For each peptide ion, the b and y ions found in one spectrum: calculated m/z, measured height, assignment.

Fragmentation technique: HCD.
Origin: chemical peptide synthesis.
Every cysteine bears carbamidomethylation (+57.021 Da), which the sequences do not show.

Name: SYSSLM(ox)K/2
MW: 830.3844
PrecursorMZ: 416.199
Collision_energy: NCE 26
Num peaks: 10
147.113 3 y1
251.103 23 b2
291.152 1 y5^2+
294.148 12 y2
338.135 2 b3
372.683 3 y6^2+
407.232 4 y3
494.264 12 y4
581.296 100 y5
744.360 4 y6

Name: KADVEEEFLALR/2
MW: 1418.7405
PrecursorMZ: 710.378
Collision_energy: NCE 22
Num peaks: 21
175.119 29 y1
200.139 35 b2
288.203 16 y2
315.166 55 b3
359.240 26 y3
414.235 51 b4
472.324 13 y4
543.277 33 b5
619.393 37 y5
672.320 22 b6
748.435 38 y6
801.362 25 b7
877.478 55 y7
948.431 14 b8
1006.520 87 y8
1061.515 16 b9
1105.589 52 y9
1132.552 15 b10
1220.616 70 y10
1245.636 24 b11
1291.653 100 y11

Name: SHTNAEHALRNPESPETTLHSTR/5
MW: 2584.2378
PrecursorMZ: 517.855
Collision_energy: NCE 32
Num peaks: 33
175.119 10 y1
225.098 64 b2
250.632 64 y4^2+
276.167 8 y2
307.174 9 y5^2+
326.146 8 b3
347.849 7 y9^3+
357.698 6 y6^2+
363.199 62 y3
389.167 19 b7^2+
408.222 10 y7^2+
411.202 9 b11^3+
424.686 5 b8^2+
486.568 15 b13^3+
500.258 100 y4
511.226 19 b5
515.578 24 b14^3+
521.270 28 y9^2+
564.786 20 y10^2+
579.967 12 y15^3+
590.943 10 b16^3+
603.646 22 y16^3+
613.342 24 y5
616.300 13 b11^2+
640.269 17 b6
649.333 30 y17^3+
714.389 12 y6
729.348 18 b13^2+
772.864 17 b14^2+
815.437 16 y7
885.911 12 b16^2+
904.966 7 y16^2+
1041.532 8 y9

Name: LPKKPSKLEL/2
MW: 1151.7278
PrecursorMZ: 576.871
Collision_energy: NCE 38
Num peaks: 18
132.102 15 y1
211.144 26 b2
261.145 8 y2
339.239 16 b3
390.261 29 b7^2+
446.803 6 b8^2+
467.334 12 b4
471.803 9 y8^2+
502.324 16 y4
511.324 8 b9^2+
520.329 43 y9^2+
589.356 8 y5
686.408 100 y6
779.514 24 b7
814.503 62 y7
892.598 8 b8
942.598 23 y8
1039.651 18 y9

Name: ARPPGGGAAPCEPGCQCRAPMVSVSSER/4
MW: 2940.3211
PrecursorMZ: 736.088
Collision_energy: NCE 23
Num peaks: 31
228.146 3 b2
332.680 16 b8^2+
368.198 25 b9^2+
416.725 10 b10^2+
478.226 4 y4
496.247 4 y9^2+
496.740 4 b11^2+
561.261 21 b12^2+
577.294 3 y5
593.315 8 b7
607.612 40 y16^3+
650.954 4 b19^3+
664.353 24 b8
689.832 4 y12^2+
735.390 92 b9
753.861 7 y13^2+
759.999 7 y20^3+
760.008 7 b22^3+
763.394 3 y7
833.877 4 y14^2+
862.387 7 y15^2+
910.914 100 y16^2+
975.435 18 y17^2+
975.928 19 b19^2+
991.488 4 y9
992.473 6 b11
1055.450 10 y18^2+
1103.977 62 y19^2+
1121.516 19 b12
1139.495 3 y20^2+
1139.508 3 b22^2+

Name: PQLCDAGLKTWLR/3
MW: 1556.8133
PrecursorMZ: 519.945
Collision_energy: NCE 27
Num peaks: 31
175.119 6 y1
226.119 32 b2
288.169 1 y4^2+
288.203 2 y2
339.203 7 b3
352.216 8 y5^2+
408.758 2 y6^2+
437.269 5 y7^2+
472.787 87 y8^2+
474.282 7 y3
492.253 1 b9^2+
499.233 2 b4
530.301 5 y9^2+
542.776 2 b10^2+
575.330 28 y4
610.316 29 y10^2+
614.260 30 b5
635.816 1 b11^2+
666.858 100 y11^2+
685.297 1 b6
692.358 1 b12^2+
703.425 13 y5
730.888 35 y12^2+
742.319 6 b7
816.509 2 y6
855.403 4 b8
873.531 4 y7
944.568 2 y8
983.498 1 b9
1059.595 3 y9
1219.625 2 y10

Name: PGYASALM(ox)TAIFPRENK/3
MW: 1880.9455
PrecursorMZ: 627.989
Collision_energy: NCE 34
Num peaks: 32
147.113 17 y1
155.081 51 b2
261.156 12 y2
318.145 39 b3
322.180 6 y5^2+
389.182 27 b4
395.714 11 y6^2+
452.256 7 y7^2+
476.214 11 b5
487.775 5 y8^2+
538.298 4 y9^2+
546.299 5 y4
547.251 35 b6
611.816 7 y10^2+
643.352 100 y5
660.335 48 b7
668.358 5 y11^2+
703.877 2 y12^2+
747.393 6 y13^2+
782.911 6 y14^2+
790.421 98 y6
807.371 10 b8
892.954 10 y16^2+
903.505 88 y7
908.418 7 b9
974.542 46 y8
979.455 6 b10
1075.589 51 y9
1092.539 2 b11
1222.625 9 y10
1335.709 4 y11
1336.661 2 b13